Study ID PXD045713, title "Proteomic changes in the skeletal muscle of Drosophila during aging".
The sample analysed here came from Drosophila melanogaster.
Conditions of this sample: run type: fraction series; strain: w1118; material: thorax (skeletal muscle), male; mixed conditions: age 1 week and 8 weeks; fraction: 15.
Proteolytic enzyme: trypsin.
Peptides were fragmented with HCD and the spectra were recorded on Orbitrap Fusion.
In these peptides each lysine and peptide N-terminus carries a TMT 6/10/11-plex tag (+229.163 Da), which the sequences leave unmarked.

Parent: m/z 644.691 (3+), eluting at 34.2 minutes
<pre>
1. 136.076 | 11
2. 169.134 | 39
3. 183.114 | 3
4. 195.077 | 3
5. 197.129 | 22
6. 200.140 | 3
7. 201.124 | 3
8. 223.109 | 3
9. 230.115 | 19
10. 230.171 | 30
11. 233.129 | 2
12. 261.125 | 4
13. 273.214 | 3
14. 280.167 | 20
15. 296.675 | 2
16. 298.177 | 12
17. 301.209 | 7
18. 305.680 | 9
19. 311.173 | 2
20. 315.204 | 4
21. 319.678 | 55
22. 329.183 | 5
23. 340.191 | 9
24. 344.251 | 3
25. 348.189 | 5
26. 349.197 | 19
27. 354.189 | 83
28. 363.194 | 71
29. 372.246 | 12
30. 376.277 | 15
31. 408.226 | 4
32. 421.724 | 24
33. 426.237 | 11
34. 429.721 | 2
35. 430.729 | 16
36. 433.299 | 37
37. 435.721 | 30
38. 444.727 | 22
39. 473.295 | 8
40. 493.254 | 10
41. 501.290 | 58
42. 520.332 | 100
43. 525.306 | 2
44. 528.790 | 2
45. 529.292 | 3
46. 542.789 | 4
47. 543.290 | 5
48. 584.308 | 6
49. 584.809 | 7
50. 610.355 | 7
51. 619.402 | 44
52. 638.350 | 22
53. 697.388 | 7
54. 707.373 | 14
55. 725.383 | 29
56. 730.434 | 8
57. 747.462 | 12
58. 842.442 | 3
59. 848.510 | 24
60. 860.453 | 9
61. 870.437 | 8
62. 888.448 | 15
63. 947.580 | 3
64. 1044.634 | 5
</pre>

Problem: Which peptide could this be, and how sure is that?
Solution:
- AAEHSYPVTQVSGK, 99%

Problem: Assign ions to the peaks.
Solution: imm. Y = 136.08, int PV-28 = 169.13, int VT-18 = 183.11, int PV = 197.13, int VT = 201.12, int TQ = 230.12, whole tag = 230.17, int YP-28 = 233.13, int YP = 261.13, a1 = 273.21, int PVT-18 = 280.17, int PVT = 298.18, b1 = 301.21, int VTQ-18 = 311.17, b4^2 = 319.68, int VTQ = 329.18, a2 = 344.25, b5-18^2 = 354.19, b5^2 = 363.19, b2 = 372.25, y1 = 376.28, int PVTQ = 426.24, y2 = 433.30, b6-18^2 = 435.72, b6^2 = 444.73, a3 = 473.30, b7^2 = 493.25, b3 = 501.29, y3 = 520.33, int PVTQV = 525.31, b8^2 = 542.79, b8^2 M+1 = 543.29, b9-18^2 = 584.31, b9-18^2 M+1 = 584.81, a4 = 610.36, y4 = 619.40, b4 = 638.35, a5 = 697.39, b5-18 = 707.37, b5 = 725.38, y5-17 = 730.43, y5 = 747.46, y6 = 848.51, a6 = 860.45, b6-18 = 870.44, b6 = 888.45, y7 = 947.58, y8 = 1044.63

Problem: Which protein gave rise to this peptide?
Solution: LD36566p (CG1532, Q7K0S8), residues 107 to 120; number of other genes with the same peptide: 1.

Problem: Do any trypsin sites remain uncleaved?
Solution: None.